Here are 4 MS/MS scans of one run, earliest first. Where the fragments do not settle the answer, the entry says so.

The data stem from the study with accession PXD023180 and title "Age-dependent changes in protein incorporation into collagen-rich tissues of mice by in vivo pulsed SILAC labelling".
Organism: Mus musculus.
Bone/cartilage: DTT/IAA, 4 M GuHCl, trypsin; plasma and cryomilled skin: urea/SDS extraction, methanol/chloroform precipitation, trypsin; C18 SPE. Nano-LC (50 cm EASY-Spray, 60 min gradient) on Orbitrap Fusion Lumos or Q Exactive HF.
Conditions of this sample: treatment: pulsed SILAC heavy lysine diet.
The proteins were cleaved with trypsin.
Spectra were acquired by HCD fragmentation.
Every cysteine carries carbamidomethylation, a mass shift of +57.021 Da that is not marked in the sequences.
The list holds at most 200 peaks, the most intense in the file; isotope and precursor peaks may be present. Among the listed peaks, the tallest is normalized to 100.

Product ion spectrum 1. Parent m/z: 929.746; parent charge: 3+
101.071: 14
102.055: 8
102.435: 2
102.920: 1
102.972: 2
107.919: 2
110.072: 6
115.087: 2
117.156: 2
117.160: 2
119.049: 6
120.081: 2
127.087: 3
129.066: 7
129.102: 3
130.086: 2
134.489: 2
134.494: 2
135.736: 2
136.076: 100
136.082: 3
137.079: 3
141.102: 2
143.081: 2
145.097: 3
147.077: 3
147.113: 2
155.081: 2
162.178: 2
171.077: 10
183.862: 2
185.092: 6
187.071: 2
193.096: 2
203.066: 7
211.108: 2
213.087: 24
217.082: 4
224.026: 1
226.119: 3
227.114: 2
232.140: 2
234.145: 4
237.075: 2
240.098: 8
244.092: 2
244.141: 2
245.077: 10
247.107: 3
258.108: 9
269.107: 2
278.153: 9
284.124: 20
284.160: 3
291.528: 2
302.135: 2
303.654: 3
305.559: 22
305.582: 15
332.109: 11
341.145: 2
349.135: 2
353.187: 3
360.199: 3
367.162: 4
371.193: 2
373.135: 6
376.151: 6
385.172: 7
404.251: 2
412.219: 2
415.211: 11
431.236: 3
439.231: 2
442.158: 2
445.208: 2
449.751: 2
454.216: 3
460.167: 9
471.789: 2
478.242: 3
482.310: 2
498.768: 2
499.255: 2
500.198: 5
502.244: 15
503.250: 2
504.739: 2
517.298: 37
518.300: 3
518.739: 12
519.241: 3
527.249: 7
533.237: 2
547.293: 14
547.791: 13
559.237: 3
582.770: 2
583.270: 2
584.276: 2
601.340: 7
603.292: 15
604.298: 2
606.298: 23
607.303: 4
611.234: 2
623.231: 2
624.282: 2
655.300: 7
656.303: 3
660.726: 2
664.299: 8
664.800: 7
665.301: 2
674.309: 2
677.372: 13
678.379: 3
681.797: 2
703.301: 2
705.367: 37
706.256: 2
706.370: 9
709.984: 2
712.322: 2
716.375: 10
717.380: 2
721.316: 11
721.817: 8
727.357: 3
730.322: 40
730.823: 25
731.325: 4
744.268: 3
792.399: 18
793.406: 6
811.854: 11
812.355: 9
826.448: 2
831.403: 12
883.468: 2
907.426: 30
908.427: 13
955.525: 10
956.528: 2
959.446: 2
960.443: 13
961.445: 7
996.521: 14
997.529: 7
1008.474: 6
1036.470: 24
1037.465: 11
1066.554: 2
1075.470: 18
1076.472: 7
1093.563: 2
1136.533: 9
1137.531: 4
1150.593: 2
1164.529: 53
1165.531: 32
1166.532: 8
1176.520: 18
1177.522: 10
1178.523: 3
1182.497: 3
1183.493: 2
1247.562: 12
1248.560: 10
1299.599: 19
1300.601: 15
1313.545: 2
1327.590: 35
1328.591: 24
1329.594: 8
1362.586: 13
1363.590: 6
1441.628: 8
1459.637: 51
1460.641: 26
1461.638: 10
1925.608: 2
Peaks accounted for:
147.113,y1 +K
278.153,y2 +M
415.211,y3 +H
502.244,y4 +S
603.292,y5 +T
716.375,y6 +L
831.403,y7 +D
960.443,y8 +E
1075.470,y9 +D
1176.520,y10 +T
1247.562,y11 +A
624.282,y11^2
1362.586,y12 +D
681.797,y12^2
1459.637,y13 +P
730.322,y13^2
811.854,y14^2 +Y
244.141,b2 +SR
478.242,b4 +SF
606.298,b5 +Q
303.654,b5^2
705.367,b6 +V
353.187,b6^2
792.399,b7 +S
907.426,b8 +D
454.216,b8^2
1036.470,b9 +E
518.739,b9^2
1164.529,b10 +Q
582.770,b10^2
1327.590,b11 +Y
664.299,b11^2
129.102,y1-H2O
130.086,y1-NH3
1441.628,y13-H2O
721.316,y13-H2O^2
227.114,b2-NH3
445.208,b8-H2O^2
655.300,b11-H2O^2
677.372,a6
1008.474,a9
1136.533,a10
1299.599,a11
185.092,internal PD-CO
187.071,internal DA
203.066,internal SD
213.087,internal PD
217.082,internal TD
240.098,internal EQ-H2O
245.077,internal DE
258.108,internal EQ
269.107,internal HM
284.124,internal PDA
302.135,internal VSD
332.109,internal SDE
373.135,internal DEQ
376.151,internal YPD
385.172,internal PDAT
439.231,internal LTSH
460.167,internal SDEQ
500.198,internal PDATD
101.071,imm(Q)
102.055,imm(E)
110.072,imm(H)
120.081,imm(F)
136.076,imm(Y)
137.079,imm(Y) 13C
503.250,y4 13C
519.241,b9^2 13C
583.270,b10^2 13C
604.298,y5 13C
607.303,b5 13C
664.800,b11^2 13C
665.301,b11^2 13C2
678.379,a6 13C
706.370,b6 13C
717.380,y6 13C
721.817,y13-H2O^2 13C
730.823,y13^2 13C
731.325,y13^2 13C2
793.406,b7 13C
812.355,y14^2 13C
908.427,b8 13C
961.445,y8 13C
1037.465,b9 13C
1076.472,y9 13C
1137.531,a10 13C
1165.531,b10 13C
1166.532,b10 13C2
1177.522,y10 13C
1178.523,y10 13C2
1248.560,y11 13C
1300.601,a11 13C
1328.591,b11 13C
1329.594,b11 13C2
1363.590,y12 13C
1460.641,y13 13C
1461.638,y13 13C2
Putative peptide: SRSFQVSDEQYPDATDEDLTSHMK isolated at M+1 [99%]
Calculated mass: 2785.2137 Da; Share of listed intensity explained: 78%; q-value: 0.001; Protein: Osteopontin (Spp1, P10923); Residues: 156-179

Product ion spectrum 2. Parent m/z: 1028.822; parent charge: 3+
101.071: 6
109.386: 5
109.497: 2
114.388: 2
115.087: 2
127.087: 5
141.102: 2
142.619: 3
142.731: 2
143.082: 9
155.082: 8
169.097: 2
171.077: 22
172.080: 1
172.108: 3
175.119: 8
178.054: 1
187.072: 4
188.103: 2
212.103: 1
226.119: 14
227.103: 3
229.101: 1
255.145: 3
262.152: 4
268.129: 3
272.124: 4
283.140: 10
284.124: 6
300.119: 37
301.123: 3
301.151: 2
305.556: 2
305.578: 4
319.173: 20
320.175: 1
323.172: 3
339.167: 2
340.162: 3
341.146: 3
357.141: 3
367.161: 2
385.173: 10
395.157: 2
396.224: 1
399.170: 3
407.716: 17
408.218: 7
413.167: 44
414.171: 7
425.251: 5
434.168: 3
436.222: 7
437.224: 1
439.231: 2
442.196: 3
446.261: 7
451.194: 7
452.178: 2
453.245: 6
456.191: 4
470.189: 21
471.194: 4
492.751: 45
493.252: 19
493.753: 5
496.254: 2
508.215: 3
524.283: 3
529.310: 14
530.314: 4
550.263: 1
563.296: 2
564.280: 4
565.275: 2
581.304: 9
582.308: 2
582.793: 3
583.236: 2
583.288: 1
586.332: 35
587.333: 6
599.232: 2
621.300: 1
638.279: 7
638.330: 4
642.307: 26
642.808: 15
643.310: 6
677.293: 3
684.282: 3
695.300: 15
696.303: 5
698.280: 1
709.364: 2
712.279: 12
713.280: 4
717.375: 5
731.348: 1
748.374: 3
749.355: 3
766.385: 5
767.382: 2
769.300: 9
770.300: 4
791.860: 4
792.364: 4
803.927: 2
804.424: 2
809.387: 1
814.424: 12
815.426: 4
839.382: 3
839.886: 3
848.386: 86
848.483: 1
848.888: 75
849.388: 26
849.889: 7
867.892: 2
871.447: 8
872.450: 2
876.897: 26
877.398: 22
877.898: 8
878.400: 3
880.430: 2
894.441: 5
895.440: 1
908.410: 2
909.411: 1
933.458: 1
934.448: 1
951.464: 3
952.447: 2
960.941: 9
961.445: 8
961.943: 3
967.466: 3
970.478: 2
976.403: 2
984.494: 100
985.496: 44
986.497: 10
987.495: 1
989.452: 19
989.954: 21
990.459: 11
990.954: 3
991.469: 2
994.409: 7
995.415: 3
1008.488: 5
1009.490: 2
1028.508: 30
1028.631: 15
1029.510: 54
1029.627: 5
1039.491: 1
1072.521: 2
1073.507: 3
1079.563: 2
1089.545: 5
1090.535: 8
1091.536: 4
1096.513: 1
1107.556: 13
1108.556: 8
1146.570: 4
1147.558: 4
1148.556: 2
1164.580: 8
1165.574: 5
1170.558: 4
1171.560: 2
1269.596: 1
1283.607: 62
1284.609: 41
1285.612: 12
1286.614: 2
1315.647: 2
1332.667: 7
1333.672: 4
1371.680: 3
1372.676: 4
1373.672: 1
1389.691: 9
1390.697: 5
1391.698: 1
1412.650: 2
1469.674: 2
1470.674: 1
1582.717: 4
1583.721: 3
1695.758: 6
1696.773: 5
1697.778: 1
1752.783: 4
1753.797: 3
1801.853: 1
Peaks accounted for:
175.119,y1 +R
262.152,y2 +S
319.173,y3 +G
529.310,y5 +PI
586.332,y6 +G
717.375,y7 +M
814.424,y8 +P
407.716,y8^2
871.447,y9 +G
436.222,y9^2
984.494,y10 +P[+15.9949]
492.751,y10^2
1170.558,y12 +GE
1283.607,y13 +P[+15.9949]
642.307,y13^2
1412.650,y14 +E
1469.674,y15 +G
1582.717,y16 +P[+15.9949]
791.860,y16^2
1695.758,y17 +P[+15.9949]
848.386,y17^2
1752.783,y18 +G
876.897,y18^2
960.941,y20^2 +PA
989.452,y21^2 +G
155.082,b2 +GP
283.140,b3 +Q
340.162,b4 +G
453.245,b5 +L
581.304,b6 +Q
638.330,b7 +G
766.385,b8 +Q
894.441,b9 +Q
951.464,b10 +G
1008.488,b11 +G
1107.556,b12 +V
1164.580,b13 +G
1332.667,b15 +PA
1389.691,b16 +G
1801.853,b20
967.466,y10-NH3
1096.513,y11-NH3
839.382,y17-H2O^2
867.892,y18-H2O^2
563.296,b6-H2O
564.280,b6-NH3
621.300,b7-NH3
748.374,b8-H2O
749.355,b8-NH3
933.458,b10-H2O
1089.545,b12-H2O
1090.535,b12-NH3
1146.570,b13-H2O
1147.558,b13-NH3
1315.647,b15-NH3
1371.680,b16-H2O
127.087,a2
255.145,a3
425.251,a5
1079.563,a12
141.102,internal PA-CO
143.082,internal GP[+15.9949]-CO
169.097,internal PA
171.077,internal GP[+15.9949]
187.072,internal GE
226.119,internal PQ
227.103,internal P[+15.9949]P[+15.9949]
229.101,internal PM
268.129,internal P[+15.9949]GP
284.124,internal GP[+15.9949]P[+15.9949]
300.119,internal P[+15.9949]GE
339.167,internal PAGP[+15.9949]
341.146,internal GP[+15.9949]P[+15.9949]G
357.141,internal GEP[+15.9949]G
396.224,internal PQGL
399.170,internal P[+15.9949]GPM
413.167,internal P[+15.9949]P[+15.9949]GE
456.191,internal P[+15.9949]GPMG
470.189,internal P[+15.9949]GEP[+15.9949]G
496.254,internal PMGPI
524.283,internal PQGLQ
583.236,internal P[+15.9949]P[+15.9949]GEP[+15.9949]G
599.232,internal P[+15.9949]GEP[+15.9949]GE
101.071,imm(Q)
172.080,internal GP[+15.9949] 13C
301.123,internal P[+15.9949]GE 13C
320.175,y3 13C
408.218,y8^2 13C
414.171,internal P[+15.9949]P[+15.9949]GE 13C
471.194,internal P[+15.9949]GEP[+15.9949]G 13C
493.252,y10^2 13C
493.753,y10^2 13C2
530.314,y5 13C
565.275,b6-NH3 13C
582.308,b6 13C
587.333,y6 13C
642.808,y13^2 13C
643.310,y13^2 13C2
767.382,b8 13C
792.364,y16^2 13C
815.426,y8 13C
839.886,y17-H2O^2 13C
848.888,y17^2 13C
849.388,y17^2 13C2
849.889,y17^2 13C3
872.450,y9 13C
877.398,y18^2 13C
877.898,y18^2 13C2
878.400,y18^2 13C3
895.440,b9 13C
934.448,b10-H2O 13C
961.445,y20^2 13C
961.943,y20^2 13C2
985.496,y10 13C
986.497,y10 13C2
987.495,y10 13C3
989.954,y21^2 13C
990.459,y21^2 13C2
990.954,y21^2 13C3
1009.490,b11 13C
1091.536,b12-NH3 13C
1108.556,b12 13C
1148.556,b13-NH3 13C
1165.574,b13 13C
1171.560,y12 13C
1284.609,y13 13C
1285.612,y13 13C2
1286.614,y13 13C3
1333.672,b15 13C
1372.676,b16-H2O 13C
1373.672,b16-H2O 13C2
1390.697,b16 13C
1391.698,b16 13C2
1470.674,y15 13C
1583.721,y16 13C
1696.773,y17 13C
1697.778,y17 13C2
1753.797,y18 13C
Putative peptide: GPQGLQGQQGGVGPAGP[+15.9949]P[+15.9949]GEP[+15.9949]GEP[+15.9949]GPMGPIGSR [75%]

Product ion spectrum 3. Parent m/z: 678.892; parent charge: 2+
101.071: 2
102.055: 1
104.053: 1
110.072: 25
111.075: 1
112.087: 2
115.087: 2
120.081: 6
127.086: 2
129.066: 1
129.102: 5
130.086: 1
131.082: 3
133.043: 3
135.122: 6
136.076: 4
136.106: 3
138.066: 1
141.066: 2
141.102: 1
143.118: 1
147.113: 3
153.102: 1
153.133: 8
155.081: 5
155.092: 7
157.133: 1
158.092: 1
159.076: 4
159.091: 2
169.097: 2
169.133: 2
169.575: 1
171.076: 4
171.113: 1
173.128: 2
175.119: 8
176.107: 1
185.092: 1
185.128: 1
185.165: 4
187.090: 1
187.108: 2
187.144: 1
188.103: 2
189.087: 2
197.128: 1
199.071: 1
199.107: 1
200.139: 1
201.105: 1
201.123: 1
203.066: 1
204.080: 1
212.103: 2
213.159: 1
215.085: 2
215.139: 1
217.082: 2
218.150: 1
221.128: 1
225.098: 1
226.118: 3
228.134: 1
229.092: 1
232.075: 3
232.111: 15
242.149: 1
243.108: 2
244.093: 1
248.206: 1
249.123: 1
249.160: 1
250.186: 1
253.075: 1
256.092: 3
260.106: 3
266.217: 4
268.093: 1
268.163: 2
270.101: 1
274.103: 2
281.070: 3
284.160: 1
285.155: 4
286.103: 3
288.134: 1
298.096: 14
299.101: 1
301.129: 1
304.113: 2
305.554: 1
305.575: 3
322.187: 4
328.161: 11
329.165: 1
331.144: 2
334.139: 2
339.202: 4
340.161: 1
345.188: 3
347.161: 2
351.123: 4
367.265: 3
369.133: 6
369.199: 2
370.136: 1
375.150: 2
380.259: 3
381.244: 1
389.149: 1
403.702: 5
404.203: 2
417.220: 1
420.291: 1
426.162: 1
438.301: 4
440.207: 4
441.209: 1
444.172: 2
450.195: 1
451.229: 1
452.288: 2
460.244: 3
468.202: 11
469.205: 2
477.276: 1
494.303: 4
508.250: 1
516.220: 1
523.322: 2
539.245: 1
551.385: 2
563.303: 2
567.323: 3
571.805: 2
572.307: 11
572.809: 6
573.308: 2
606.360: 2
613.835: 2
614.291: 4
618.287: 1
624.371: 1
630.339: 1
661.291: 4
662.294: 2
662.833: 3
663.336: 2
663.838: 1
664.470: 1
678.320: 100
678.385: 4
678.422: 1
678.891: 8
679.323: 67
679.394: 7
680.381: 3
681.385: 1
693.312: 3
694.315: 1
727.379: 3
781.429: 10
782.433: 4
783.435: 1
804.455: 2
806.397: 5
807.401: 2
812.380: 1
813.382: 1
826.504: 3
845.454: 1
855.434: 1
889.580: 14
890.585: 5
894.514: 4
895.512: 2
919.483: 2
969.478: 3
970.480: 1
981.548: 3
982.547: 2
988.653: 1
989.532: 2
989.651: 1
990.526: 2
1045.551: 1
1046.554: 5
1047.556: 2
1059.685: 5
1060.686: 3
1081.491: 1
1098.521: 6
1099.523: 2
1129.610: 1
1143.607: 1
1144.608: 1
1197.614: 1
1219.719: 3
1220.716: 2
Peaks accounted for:
153.133,y1 +K[+6.0201]
266.217,y2 +L
367.265,y3 +T
438.301,y4 +A
551.385,y5 +I
664.470,y6 +L
889.580,y8 +PQ
988.653,y9 +V
1059.685,y10 +A
1219.719,y11 +C
298.096,b2 +HC
369.133,b3 +A
468.202,b4 +V
693.312,b6 +PQ
347.161,b6^2
806.397,b7 +L
403.702,b7^2
919.483,b8 +I
460.244,b8^2
135.122,y1-H2O
136.106,y1-NH3
248.206,y2-H2O
420.291,y4-H2O
351.123,b3-H2O
450.195,b4-H2O
270.101,a2
440.207,a4
678.891,parent^2
268.163,internal AVP
331.144,internal CAV
339.202,internal PQL
452.288,internal PQLI
523.322,internal PQLIA
624.371,internal PQLIAT
101.071,imm(Q)
110.072,imm(H)
133.043,imm(C(cam))
111.075,imm(H) 13C
299.101,b2 13C
370.136,b3 13C
404.203,b7^2 13C
441.209,a4 13C
469.205,b4 13C
679.394,parent^2 13C
694.315,b6 13C
807.401,b7 13C
890.585,y8 13C
989.651,y9 13C
1060.686,y10 13C
1220.716,y11 13C
Putative peptide: HCAVPQLIATLK[+6.0201] [99%]
Calculated mass: 1355.7691 Da; Share of listed intensity explained: 28%; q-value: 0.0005; Protein: Platelet factor 4 (Pf4, Q9Z126); Residues: 70-81

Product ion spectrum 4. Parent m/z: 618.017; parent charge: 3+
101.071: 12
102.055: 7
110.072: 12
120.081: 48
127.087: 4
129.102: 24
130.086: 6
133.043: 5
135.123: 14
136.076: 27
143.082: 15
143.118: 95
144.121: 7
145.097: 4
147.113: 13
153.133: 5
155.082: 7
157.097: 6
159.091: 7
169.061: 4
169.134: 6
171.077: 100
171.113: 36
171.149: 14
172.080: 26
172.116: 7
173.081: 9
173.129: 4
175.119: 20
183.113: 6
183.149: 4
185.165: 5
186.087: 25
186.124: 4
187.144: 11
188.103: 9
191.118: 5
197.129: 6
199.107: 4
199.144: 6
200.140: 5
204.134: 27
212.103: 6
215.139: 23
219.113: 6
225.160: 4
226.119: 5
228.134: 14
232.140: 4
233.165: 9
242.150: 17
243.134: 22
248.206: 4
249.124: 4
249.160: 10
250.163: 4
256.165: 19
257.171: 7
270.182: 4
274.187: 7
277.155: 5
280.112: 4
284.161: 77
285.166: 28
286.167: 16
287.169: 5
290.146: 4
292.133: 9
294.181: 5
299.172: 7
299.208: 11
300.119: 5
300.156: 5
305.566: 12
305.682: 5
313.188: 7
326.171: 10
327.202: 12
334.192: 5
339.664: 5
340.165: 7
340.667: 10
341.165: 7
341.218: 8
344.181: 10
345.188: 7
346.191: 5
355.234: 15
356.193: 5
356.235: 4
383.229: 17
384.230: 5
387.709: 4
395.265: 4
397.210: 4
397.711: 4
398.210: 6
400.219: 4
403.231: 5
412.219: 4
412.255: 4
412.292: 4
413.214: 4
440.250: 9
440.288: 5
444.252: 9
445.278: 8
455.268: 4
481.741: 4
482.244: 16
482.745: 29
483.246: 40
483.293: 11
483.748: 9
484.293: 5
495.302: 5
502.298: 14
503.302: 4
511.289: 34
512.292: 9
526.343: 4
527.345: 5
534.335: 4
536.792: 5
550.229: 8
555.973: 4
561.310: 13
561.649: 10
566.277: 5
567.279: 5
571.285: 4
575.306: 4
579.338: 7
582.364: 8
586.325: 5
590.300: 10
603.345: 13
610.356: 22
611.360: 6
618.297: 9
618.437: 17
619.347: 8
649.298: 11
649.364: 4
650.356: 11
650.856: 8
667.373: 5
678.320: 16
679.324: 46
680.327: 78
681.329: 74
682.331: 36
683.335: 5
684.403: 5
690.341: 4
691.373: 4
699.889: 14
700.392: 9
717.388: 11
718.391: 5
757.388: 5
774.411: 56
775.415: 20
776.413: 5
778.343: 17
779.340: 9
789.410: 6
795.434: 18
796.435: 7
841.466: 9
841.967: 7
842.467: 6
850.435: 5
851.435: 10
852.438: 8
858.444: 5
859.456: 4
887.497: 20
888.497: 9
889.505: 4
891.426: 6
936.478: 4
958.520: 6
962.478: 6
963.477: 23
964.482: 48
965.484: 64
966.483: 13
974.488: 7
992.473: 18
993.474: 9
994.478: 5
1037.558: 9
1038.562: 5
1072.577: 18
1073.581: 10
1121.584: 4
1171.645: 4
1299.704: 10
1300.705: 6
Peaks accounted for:
147.113,y1 +K
204.134,y2 +G
445.278,y4 +P[+15.9949]K
502.298,y5 +G
603.345,y6 +T
717.388,y7 +N
774.411,y8 +G
387.709,y8^2
887.497,y9 +I
444.252,y9^2
1072.577,y11 +GQ
536.792,y11^2
1171.645,y12 +V
586.325,y12^2
1299.704,y14 +GA
650.356,y14^2
699.889,y15^2 +V
841.466,y18^2 +P[+15.9949]GI
561.310,y18^3
171.113,b2 +GI
284.161,b3 +P[+15.9949]
610.356,b7
129.102,y1-H2O
130.086,y1-NH3
186.124,y2-H2O
757.388,y8-NH3
691.373,y15-NH3^2
143.118,a2
256.165,a3
582.364,a7
228.134,internal VGA
270.182,internal GIV
299.172,internal GQI
327.202,internal GIVG
341.218,internal IVGA
356.193,internal AVGQ
383.229,internal P[+15.9949]GIV
400.219,internal TGP[+15.9949]K
413.214,internal QIGN
440.250,internal P[+15.9949]GIVG
511.289,internal P[+15.9949]GIVGA
101.071,imm(Q)
144.121,a2 13C
172.116,b2 13C
257.171,a3 13C
285.166,b3 13C
384.230,internal P[+15.9949]GIV 13C
503.302,y5 13C
512.292,internal P[+15.9949]GIVGA 13C
561.649,y18^3 13C
611.360,b7 13C
650.856,y14^2 13C
700.392,y15^2 13C
718.391,y7 13C
775.415,y8 13C
776.413,y8 13C2
841.967,y18^2 13C
842.467,y18^2 13C2
888.497,y9 13C
889.505,y9 13C2
1073.581,y11 13C
1300.705,y14 13C
Putative peptide: GIP[+15.9949]GIVGAVGQIGNTGP[+15.9949]KGK [70%]